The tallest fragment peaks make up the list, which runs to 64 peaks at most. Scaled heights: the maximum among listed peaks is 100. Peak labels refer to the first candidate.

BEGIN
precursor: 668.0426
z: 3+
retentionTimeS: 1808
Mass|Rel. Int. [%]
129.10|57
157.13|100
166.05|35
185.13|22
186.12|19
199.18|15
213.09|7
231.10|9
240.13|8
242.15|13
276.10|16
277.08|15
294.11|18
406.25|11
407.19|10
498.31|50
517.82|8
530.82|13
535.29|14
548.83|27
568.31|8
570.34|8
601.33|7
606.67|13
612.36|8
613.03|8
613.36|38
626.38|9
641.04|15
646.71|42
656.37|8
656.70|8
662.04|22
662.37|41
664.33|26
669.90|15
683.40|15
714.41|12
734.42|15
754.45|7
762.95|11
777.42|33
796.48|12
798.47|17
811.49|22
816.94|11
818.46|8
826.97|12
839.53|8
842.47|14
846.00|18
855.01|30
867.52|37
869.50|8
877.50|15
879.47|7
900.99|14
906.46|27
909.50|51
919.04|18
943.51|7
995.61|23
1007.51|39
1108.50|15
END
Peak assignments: a2 = 157.13; y1 = 166.05; b2 = 185.13; internal GK = 186.12; internal TE-H2O = 213.09; internal TE = 231.10; b3 = 242.15; y2-H2O = 276.10; y2-NH3 = 277.08; y2 = 294.11; y3 = 407.19; b10^2+ = 498.31; y4 = 535.29; b11^2+ = 548.83; y9^2+ = 568.31; y16^3+ = 606.67; b12^2+ = 613.36; prec-CH4SO^3+ = 646.71; prec-H2O^3+ = 662.04; prec-NH3^3+ = 662.37; y5 = 664.33; b13^2+ = 669.90; b14^2+ = 734.42; y6 = 777.42; b8 = 796.48; b15^2+ = 798.47; y14^2+ = 816.94; a9 = 839.53; y7-CH4SO = 842.47; b16-H2O^2+ = 846.00; b16^2+ = 855.01; b9 = 867.52; y16-CH4SO^2+ = 877.50; y16-NH3^2+ = 900.99; y7 = 906.46; y16^2+ = 909.50; b17^2+ = 919.04; y8-CH4SO = 943.51; b10 = 995.61; y8 = 1007.51
Peptide: AIGKARQAAKTEIEKLQM(+15.99) (0.99)
Modifications: oxidation on M18
Formula: C85H152N26O27S
Calculated monoisotopic mass: 2001.1041 Da
Precursor mass error: +0.9 ppm
Cleavages seen: 13 of 17
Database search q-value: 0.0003
Protein match: Proteasome subunit alpha type-3 (PSMA3, P25788)
Protein positions: 165-182
Taxon: Homo sapiens
Measured neutral mass: 2001.106 Da
Order taken from the database: A1-I2, A5-A8

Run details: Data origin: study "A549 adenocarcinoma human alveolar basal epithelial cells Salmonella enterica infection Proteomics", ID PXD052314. The study covers Escherichia coli and Homo sapiens. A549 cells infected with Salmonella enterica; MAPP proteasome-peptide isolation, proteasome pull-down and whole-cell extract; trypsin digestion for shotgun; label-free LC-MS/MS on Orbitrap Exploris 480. Sample details: strain: A549; material: cells. The peptides were not produced by a protease digestion step. Note that the data were acquired on Orbitrap Exploris 480 with HCD fragmentation.